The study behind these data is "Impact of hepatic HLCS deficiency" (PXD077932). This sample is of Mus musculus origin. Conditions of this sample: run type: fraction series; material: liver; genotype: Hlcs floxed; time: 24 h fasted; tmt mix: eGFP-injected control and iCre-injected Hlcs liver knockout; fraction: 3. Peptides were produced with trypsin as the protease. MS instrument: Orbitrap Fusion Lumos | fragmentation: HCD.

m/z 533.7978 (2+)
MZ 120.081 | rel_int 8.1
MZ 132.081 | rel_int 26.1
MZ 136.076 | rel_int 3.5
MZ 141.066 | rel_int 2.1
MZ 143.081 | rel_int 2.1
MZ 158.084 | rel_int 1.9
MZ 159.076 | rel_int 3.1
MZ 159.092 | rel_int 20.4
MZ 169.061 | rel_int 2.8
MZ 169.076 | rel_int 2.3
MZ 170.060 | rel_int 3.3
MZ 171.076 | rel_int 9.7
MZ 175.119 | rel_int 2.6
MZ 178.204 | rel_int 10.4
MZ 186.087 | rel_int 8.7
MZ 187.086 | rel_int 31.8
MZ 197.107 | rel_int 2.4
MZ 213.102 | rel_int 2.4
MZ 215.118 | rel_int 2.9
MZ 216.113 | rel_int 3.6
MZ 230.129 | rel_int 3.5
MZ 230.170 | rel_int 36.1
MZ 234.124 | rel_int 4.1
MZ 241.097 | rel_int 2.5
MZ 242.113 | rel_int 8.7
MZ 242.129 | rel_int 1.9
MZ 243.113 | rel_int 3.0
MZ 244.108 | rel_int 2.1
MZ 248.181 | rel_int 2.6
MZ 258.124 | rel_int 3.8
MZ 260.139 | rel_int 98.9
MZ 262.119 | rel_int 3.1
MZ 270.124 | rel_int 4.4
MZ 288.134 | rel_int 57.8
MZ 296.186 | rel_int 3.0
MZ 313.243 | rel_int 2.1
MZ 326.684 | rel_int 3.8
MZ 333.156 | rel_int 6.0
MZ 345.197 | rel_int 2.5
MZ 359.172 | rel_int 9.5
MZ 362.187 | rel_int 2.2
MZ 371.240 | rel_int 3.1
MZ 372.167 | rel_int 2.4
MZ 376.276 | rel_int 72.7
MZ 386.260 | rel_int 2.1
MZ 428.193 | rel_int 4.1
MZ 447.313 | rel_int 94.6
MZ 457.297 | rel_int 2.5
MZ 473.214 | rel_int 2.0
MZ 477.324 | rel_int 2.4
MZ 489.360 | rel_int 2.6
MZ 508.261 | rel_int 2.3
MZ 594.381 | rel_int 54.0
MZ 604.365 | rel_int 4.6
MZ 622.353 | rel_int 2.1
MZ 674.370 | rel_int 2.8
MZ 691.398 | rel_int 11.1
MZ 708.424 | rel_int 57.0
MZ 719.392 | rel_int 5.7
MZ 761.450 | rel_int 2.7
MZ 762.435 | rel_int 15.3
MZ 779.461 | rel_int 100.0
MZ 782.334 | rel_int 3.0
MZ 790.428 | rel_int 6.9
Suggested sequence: TWANFAK(tmt)
Confidence in the match: high
Calculated mass: 1065.5810 Da | Intensity explained: 78% | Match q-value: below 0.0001 | Protein: Cholinesterase (Bche, Q03311) | Neutral mass: 1065.581 Da | Order not shown by the fragments: T1-W2
Assigned peaks:
  120.081 Imm-F
  159.092 Imm-W
  186.087 int AN
  230.129 int WA-CO
  230.170 cleaved tag
  234.124 int NF-CO
  258.124 int WA
  260.139 a2
  262.119 int NF
  270.124 b2-H2O
  288.134 b2
  333.156 int ANF
  359.172 b3
  372.167 int WAN
  376.276 y1
  447.313 y2
  473.214 b4
  594.381 y3
  691.398 y4-NH3
  708.424 y4
  762.435 y5-NH3
  779.461 y5